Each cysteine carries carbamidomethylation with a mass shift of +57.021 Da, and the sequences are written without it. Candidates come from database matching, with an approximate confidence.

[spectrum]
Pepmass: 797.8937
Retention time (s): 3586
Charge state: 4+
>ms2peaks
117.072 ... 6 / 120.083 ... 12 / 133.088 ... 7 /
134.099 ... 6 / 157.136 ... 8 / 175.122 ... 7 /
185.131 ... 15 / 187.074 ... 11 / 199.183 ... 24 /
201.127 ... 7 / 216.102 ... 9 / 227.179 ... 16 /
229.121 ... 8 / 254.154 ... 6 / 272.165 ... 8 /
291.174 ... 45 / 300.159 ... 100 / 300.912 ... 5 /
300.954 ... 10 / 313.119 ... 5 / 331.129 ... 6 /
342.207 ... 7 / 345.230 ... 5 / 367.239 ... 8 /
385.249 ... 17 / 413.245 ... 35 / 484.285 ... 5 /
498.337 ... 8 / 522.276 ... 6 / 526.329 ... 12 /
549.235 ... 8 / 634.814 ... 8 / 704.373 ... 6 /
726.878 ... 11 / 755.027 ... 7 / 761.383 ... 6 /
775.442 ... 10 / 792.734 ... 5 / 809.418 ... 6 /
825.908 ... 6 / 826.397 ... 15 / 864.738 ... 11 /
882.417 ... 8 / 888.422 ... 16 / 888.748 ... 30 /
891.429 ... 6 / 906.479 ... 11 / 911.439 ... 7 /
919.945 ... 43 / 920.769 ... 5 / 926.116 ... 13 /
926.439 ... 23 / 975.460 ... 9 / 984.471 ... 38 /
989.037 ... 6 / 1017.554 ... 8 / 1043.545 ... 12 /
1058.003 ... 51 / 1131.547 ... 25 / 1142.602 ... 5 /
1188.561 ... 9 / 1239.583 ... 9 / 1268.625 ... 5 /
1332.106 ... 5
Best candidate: ADLLLADTNFFEGMENHQVHMTSLEVAR
How sure: secure
Modifications: none
Formula: C138H214N38O45S2
Calculated monoisotopic mass: 3187.5067 Da
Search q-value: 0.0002
Protein: MBL fold metallo-hydrolase (RAK27_07335, A0AAW9JXV8)
Organism: Carnobacterium maltaromaticum
Precursor neutral mass: 3187.546 Da
Residues whose order the peaks leave open: A1-D2, H17-Q18, T22-E25, V26-A27
Peak labels: 120.083: Imm-F, 157.136: internal-LA-28, 175.122: y1, 185.131: internal-LA, 187.074: b2, 199.183: internal-LL-28, 201.127: internal-SL, 216.102: internal-TN, 227.179: internal-LL, 229.121: internal-DL, 272.165: a3, 300.159: b3, 313.119: internal-DTN-18, 331.129: internal-DTN, 342.207: internal-DLL, 345.230: y3, 385.249: a4, 413.245: b4, 498.337: a5, 522.276: y9(2+), 526.329: b5, 704.373: y12(2+), 761.383: y13(2+), 775.442: y7, 825.908: y14(2+), 826.397: y21(3+), 864.738: y22(3+), 882.417: y15-18(2+), 888.422: y23(3+), 891.429: y15(2+), 906.479: y8, 911.439: y16-17(2+), 919.945: y16(2+), 926.116: y24(3+), 975.460: y17-18(2+), 984.471: y17(2+), 1043.545: y9, 1058.003: y18(2+), 1131.547: y19(2+), 1142.602: y10, 1188.561: y20(2+), 1332.106: y23(2+)

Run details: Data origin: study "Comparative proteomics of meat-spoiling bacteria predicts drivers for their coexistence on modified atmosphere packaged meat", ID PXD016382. Proteins were cut into peptides with trypsin. Fragmentation: HCD; instrument: Q Exactive HF-X.